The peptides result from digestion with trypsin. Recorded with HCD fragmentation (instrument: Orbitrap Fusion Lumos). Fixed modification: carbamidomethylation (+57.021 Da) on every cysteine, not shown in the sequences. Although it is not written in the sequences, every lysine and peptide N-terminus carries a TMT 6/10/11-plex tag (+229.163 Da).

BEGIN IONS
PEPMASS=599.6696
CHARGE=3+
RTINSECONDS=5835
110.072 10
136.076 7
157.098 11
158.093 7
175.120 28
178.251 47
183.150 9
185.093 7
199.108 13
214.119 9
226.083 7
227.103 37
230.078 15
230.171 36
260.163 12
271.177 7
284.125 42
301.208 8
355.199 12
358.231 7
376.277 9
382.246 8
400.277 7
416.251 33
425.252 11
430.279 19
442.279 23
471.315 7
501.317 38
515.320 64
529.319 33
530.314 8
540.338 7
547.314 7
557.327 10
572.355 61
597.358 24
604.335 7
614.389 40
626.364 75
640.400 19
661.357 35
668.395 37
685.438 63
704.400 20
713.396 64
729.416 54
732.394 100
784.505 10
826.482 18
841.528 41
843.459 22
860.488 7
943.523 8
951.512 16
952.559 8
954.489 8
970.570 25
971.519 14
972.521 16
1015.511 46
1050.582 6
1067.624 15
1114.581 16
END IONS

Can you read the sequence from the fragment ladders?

Precursor neutral mass is 1795.987 Da (m/z 599.6696, charge state 3+).

We read the y series from the C-terminus, starting from water plus a proton (19.018):
y1 175.120: +156.102 = R
y? 442.279: +267.159 = residues not identified by this step
y? 626.364: +184.085 = perhaps P + S (order unknown)
y? 713.396: +87.032 = S
y? 826.482: +113.086 = L/I
Whole peptide (MH+) minus the last y ion: 970.51 = residues not identified by this step

In the b series, reading runs from the N-terminus and begins at a proton (1.007):
b1 416.251: +415.244 = W with the terminal +229.16
b2 515.320: +99.069 = V
b3 614.389: +99.069 = V
b4 729.416: +115.027 = D
b5 843.459: +114.043 = N
b6 971.519: +128.060 = Q

Combined: WVVDNQLS{184.085}{267.159}R. These steps give only the mass of each gap. Each L may be isoleucine.

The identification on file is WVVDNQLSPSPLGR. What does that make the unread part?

184.085: PS, 184.085 by calculation
267.159: PLG, 267.158 by calculation
Total: 1795.978 Da calculated, 1795.987 Da from the precursor.

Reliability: 99%
Fragment annotation: 626.36 -> y6, 713.40 -> y7, 515.32 -> b2, 729.42 -> b4, 614.39 -> b3, 230.17 -> tag ion, 416.25 -> b1, 175.12 -> y1, 442.28 -> y4, 843.46 -> b5, 826.48 -> y8, 972.52 -> b6 M+1, 971.52 -> b6, 355.20 -> int SPLG, 425.25 -> y4-NH3, 954.49 -> b6-NH3, 943.52 -> a6, 158.09 -> y1-NH3, 1050.58 -> y10-H2O